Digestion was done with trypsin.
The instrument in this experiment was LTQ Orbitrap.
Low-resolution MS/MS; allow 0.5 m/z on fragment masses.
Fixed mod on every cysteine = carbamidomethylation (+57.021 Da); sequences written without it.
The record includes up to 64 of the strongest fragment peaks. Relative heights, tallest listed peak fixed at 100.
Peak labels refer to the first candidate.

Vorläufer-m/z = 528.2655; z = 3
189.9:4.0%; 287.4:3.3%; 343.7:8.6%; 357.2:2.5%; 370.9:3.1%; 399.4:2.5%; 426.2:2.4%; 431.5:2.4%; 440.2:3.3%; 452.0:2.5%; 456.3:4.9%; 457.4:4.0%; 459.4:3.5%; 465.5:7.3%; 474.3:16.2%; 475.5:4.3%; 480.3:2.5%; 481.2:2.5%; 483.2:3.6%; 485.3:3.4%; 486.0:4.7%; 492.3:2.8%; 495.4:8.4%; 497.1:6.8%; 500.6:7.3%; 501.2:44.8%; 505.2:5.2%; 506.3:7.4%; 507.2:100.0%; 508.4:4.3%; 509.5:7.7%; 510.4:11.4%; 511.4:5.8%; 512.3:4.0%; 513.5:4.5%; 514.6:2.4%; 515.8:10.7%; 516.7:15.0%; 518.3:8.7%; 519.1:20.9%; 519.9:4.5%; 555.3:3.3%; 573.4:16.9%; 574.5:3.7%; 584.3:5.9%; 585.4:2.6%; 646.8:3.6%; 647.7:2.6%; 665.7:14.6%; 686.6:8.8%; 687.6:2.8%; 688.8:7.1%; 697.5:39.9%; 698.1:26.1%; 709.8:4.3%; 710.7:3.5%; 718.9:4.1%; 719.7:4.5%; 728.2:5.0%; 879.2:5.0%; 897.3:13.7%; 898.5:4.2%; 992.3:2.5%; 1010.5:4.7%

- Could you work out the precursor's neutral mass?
  1581.775 Da, where the mass equals 3 times (m/z − 1.00728).

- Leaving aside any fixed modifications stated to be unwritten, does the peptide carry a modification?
  Yes, namely acetylation on the N-terminus, oxidation on M1 and oxidation on M3.

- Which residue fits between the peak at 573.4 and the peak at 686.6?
  Peak-to-peak difference 113.2; matches leucine or isoleucine (L/I), residue mass 113.1.

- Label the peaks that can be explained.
  b1 at 189.9, y6^2+ at 343.7, y8^2+ at 452.0, y4 at 474.3, y4 M+1 at 475.5, y9-18^2+ or y9-17^2+ at 507.2, y9^2+ at 515.8, y5 at 573.4, y5 M+1 at 574.5, y11^2+ at 646.8, y6 at 686.6, y6 M+1 at 687.6, y12^2+ at 697.5, b12^2+ at 718.9, b7 at 897.3, b8 at 1010.5

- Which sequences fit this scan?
  (ac)-M(ox)TM(ox)DKSELVQKAK (prob. 99%)